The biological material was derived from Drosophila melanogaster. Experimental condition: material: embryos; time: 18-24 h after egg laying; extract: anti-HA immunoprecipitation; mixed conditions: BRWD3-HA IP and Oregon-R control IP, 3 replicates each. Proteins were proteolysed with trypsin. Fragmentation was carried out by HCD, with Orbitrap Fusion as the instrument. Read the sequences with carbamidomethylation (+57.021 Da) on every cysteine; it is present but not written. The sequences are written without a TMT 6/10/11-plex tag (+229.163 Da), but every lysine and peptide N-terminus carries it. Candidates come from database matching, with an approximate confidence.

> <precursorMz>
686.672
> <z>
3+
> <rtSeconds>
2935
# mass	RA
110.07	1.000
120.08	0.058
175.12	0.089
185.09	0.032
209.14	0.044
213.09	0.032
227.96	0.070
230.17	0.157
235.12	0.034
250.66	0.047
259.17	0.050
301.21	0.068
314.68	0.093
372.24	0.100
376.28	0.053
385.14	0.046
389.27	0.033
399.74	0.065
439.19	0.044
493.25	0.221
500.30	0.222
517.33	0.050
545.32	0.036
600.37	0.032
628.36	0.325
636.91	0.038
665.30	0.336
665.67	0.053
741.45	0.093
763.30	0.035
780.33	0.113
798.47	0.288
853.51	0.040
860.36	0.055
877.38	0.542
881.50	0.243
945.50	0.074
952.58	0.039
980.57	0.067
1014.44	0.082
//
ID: AAQQLGM[+15.9949]VHPDGDFNGR - very strong
Molecular formula: C84[13C]4H137N26[15N]O28S; Calculated monoisotopic mass: 2056.9952 Da; Intensity explained: 86%
Identified fragments: 110.07 = immonium H, 877.38 = y8, 665.30 = y6, 628.36 = b4, 798.47 = b6, 881.50 = b7-CH4SO, 500.30 = b3, 493.25 = y4, 230.17 = tag ion, 780.33 = y7, 372.24 = b2, 741.45 = b5, 175.12 = y1, 1014.44 = y9, 945.50 = b7, 301.21 = b1, 980.57 = b8-CH4SO, 120.08 = immonium F, 860.36 = y8-NH3, 385.14 = int(PDGD), 439.19 = y8²⁺, 763.30 = y7-NH3, 235.12 = int(HP), 600.37 = a4, 213.09 = int(PD), 185.09 = int(PD-CO)